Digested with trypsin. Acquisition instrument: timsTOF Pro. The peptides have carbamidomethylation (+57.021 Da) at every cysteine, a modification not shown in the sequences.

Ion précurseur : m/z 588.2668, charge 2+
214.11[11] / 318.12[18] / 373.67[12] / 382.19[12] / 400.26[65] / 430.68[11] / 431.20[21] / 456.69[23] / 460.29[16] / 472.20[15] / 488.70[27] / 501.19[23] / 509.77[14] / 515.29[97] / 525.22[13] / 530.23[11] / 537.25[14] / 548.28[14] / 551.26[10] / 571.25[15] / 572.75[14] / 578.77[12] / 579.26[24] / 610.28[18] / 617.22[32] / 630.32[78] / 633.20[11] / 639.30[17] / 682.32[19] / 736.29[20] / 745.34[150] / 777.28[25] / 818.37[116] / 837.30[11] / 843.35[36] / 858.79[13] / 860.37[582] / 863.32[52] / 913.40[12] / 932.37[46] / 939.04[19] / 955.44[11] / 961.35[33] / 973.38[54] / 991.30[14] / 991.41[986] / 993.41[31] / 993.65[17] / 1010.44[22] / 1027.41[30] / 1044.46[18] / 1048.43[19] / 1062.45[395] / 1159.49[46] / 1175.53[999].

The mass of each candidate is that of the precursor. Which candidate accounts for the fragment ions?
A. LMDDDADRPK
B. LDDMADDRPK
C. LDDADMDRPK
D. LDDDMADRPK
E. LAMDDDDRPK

Answer E: LAMDDDDRPK. Ion matches (b and y): 4 for A, 5 for B, 4 for C, 4 for D and 10 for E.

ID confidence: secure, 99%
Identified fragments: y3 400.26, y7^2 430.68, b4 431.20, y4 515.29, p-18^2 579.26, y5 630.32, y6 745.34, y7-17 843.35, y7 860.37, b8 932.37, y8 991.41, y9 1062.45, p 1175.53